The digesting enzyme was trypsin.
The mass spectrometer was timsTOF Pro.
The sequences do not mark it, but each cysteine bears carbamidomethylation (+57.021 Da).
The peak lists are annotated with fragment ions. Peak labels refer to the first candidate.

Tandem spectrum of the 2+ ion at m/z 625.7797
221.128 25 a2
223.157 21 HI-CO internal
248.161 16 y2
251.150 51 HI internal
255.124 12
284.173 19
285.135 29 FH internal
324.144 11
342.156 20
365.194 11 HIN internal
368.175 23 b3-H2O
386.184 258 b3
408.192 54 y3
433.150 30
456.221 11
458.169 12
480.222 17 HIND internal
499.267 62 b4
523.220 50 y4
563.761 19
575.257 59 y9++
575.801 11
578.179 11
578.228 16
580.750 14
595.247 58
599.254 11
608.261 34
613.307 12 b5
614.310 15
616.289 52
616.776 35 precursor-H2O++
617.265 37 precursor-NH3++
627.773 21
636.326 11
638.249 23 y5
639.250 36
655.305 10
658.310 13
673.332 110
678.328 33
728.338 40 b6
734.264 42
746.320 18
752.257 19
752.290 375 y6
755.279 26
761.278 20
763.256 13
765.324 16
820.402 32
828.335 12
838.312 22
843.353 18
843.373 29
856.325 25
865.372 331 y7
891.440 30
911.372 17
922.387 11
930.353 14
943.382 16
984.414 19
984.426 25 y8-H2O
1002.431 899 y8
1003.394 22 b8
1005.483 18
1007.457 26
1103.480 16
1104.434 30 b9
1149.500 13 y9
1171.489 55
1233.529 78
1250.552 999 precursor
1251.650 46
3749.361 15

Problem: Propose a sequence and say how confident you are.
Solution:
1. TFHINDDCTK | confident, 99%

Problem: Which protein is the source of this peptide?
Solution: Diacylglycerol kinase (XAT740_LOCUS46945, A0A816A979, Adineta ricciae), residues 265 to 274; it is shared, with other genes numbering 7.

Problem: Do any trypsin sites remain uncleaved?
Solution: Missed sites: 0.

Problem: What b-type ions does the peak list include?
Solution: b3, b4, b5, b6, b8 and b9.

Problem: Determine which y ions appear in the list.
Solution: y2, y3, y4, y5, y6, y7, y8 and y9.